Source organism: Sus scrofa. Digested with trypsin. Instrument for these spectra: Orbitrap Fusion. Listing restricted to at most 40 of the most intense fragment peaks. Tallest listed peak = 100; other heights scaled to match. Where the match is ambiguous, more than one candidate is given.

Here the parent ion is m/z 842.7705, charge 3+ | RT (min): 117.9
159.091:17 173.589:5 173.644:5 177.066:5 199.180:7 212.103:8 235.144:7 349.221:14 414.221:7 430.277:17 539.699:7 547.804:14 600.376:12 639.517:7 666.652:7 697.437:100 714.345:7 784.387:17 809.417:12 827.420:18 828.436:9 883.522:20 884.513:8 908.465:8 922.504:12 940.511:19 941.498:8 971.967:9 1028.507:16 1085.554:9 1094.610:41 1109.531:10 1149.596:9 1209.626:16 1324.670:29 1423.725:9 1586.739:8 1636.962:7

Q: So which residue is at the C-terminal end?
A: That is arginine (R).

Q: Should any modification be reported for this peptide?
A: No reportable modification.

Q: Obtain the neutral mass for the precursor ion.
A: Computed: 2525.290 Da. Method: (m/z − 1.00728) × 3.

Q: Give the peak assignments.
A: {"y4": 430.277, "y6 +GI": 600.376, "y7 +P": 697.437, "y7^2": 349.221, "y8 +W": 883.522, "y10 +PN": 1094.610, "y10^2": 547.804, "y11 +D": 1209.626, "y12 +D": 1324.670, "y13 +V": 1423.725, "y21^2": 1085.554, "b8": 714.345, "b9 +L": 827.420, "b10 +L": 940.511, "b9-H2O": 809.417, "b10-H2O": 922.504, "PN internal": 212.103, "imm(W)": 159.091}

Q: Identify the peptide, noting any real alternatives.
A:
1) QEVAGTAGLLYVDDPNWPGIGVVR: near certain, 99%

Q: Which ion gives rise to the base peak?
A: The identity of the m/z 697.437 peak is y7: the last 7 residues (PGIGVVR), charge 1+.

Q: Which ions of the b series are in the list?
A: b8, b9 and b10.